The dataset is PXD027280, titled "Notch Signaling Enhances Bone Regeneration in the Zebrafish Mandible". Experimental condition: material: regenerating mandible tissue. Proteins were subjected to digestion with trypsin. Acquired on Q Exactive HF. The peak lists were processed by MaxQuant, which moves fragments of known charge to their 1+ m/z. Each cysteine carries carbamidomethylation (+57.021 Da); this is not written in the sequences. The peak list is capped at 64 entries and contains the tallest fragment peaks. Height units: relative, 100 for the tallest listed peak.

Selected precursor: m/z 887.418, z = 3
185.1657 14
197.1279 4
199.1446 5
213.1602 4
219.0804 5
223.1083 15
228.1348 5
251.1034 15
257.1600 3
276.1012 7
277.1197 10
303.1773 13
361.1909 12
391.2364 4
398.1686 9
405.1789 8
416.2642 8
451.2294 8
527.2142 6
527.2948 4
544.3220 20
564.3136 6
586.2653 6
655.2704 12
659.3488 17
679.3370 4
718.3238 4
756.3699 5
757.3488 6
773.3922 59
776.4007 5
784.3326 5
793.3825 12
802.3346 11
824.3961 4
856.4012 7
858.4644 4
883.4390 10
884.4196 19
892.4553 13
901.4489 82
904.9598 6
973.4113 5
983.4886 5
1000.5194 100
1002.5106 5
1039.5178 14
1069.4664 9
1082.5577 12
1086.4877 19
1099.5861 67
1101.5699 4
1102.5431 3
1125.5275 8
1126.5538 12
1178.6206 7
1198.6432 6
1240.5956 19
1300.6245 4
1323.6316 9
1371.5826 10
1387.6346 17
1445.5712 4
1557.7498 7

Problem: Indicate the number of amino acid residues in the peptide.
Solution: It has 22 residues.

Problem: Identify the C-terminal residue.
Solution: It is arginine (R).

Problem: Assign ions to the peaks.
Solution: internal VV at 199.1446, a2 at 223.1083, internal NL at 228.1348, b2 at 251.1034, internal FE at 277.1197, y2 at 303.1773, b3 at 398.1686, internal FEQ at 405.1789, y3 at 416.2642, y7²⁺ at 451.2294, b4 at 527.2142, y4-NH3 at 527.2948, y4 at 544.3220, b5 at 655.2704, y5 at 659.3488, y6-NH3 at 756.3699, y6 at 773.3922, b6-H2O at 784.3326, b6 at 802.3346, y7-H2O at 883.4390, y7-NH3 at 884.4196, y15-H2O²⁺ at 892.4553, y7 at 901.4489, b8 at 973.4113, y8-NH3 at 983.4886, y8 at 1000.5194, b9-NH3 at 1069.4664, y9-NH3 at 1082.5577, b9 at 1086.4877, y9 at 1099.5861, y10 at 1198.6432, b12-NH3 at 1445.5712, y13-NH3 at 1557.7498

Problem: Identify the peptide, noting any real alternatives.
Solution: SYFEQFGNLTDCVVVQNDQLQR (confidence 0.99)

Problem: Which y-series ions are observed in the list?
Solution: y2, y3, y4, y5, y6, y7, y8, y9 and y10.

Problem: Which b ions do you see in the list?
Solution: b2, b3, b4, b5, b6, b8 and b9.